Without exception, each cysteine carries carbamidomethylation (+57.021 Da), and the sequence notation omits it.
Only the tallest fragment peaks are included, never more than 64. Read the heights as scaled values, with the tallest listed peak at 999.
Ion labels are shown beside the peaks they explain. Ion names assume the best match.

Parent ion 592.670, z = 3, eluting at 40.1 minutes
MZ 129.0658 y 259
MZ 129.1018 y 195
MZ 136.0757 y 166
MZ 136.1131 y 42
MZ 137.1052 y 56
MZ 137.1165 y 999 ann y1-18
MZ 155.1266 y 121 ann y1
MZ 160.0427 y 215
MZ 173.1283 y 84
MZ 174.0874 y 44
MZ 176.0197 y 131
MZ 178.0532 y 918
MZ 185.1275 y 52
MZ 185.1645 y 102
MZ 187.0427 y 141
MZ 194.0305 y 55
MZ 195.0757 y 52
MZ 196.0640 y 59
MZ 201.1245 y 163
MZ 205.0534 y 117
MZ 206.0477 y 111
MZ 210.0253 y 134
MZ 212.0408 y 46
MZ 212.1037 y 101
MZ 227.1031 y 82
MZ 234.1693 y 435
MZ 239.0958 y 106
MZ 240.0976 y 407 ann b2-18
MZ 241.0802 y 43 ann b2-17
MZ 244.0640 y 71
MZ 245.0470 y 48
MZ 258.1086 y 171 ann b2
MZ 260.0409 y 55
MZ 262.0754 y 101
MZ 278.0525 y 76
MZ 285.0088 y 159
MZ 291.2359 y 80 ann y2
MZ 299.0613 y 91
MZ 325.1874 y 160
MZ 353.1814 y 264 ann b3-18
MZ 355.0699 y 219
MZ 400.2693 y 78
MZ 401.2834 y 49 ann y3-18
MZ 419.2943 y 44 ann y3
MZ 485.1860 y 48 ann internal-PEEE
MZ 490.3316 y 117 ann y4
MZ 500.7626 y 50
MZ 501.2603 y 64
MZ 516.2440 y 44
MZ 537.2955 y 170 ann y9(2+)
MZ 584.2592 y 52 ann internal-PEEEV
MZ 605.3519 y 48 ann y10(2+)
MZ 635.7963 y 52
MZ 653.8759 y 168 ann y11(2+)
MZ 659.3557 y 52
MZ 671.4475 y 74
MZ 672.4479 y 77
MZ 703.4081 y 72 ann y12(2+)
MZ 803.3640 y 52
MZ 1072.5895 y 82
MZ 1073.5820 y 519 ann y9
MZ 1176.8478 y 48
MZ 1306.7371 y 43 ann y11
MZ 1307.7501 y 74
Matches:
  EQIVPK[Label:13C(6)15N(2)]PEEEVAQK[Label:13C(6)15N(2)]K[Label:13C(6)15N(2)] 99%
Chemical formula: C59[13C]18H130N14[15N]6O26; Monoisotopic mass: 1774.9891 Da; Matched intensity: 38%; Bonds covered: 9 of 14; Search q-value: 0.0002; From protein: Large ribosomal subunit protein uL22 (RPL17, P18621); Residues: 154-168; Taxon: Homo sapiens; Measured neutral mass: 1774.988 Da

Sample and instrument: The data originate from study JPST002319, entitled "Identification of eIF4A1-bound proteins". Origin (species): Homo sapiens. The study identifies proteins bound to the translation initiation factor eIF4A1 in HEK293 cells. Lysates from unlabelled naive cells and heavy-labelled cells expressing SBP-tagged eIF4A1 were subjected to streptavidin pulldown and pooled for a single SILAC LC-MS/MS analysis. Experimental condition: strain: HEK293; material: cells; extract: streptavidin pulldown; silac mix: light naive cells vs heavy SBP-tagged eIF4A1-expressing cells. Cleavage enzyme: trypsin. Analysis was carried out on Q Exactive.